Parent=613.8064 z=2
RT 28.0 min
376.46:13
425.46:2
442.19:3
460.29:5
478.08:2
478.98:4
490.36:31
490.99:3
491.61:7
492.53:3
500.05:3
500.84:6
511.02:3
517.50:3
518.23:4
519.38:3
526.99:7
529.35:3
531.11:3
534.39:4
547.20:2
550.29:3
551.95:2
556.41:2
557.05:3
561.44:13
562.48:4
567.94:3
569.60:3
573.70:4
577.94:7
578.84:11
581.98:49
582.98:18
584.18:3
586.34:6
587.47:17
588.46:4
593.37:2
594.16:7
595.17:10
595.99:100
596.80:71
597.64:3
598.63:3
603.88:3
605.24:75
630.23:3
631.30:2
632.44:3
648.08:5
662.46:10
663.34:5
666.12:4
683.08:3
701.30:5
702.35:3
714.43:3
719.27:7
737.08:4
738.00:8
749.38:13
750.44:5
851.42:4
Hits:
1. SSSSESTANK[+229.1629]	99%
Calculated monoisotopic mass: 1225.5989 Da
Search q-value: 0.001
Organism: Mus musculus
Stretches of unproven order: S1-E5
Fragment matches: 376.46 = y(1) | 460.29 = b(5)-H2O | 490.36 = y(2) | 561.44 = y(3) | 562.48 = y(3) M+1 | 605.24 = parent-H2O²⁺ | 662.46 = y(4) | 663.34 = y(4) M+1 | 749.38 = y(5) | 750.44 = y(5) M+1 | 851.42 = b(9)

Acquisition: Source species: Mus musculus. Sample conditions: strain: C2C12; material: myoblast cells; treatment: APEX-galectin-1 proximity labeling; extract: streptavidin enrichment of biotinylated proteins. Peptides were generated by digestion with trypsin. Recorded with CID fragmentation (instrument: Orbitrap Fusion). Low-resolution MS/MS; allow 0.5 m/z on fragment masses.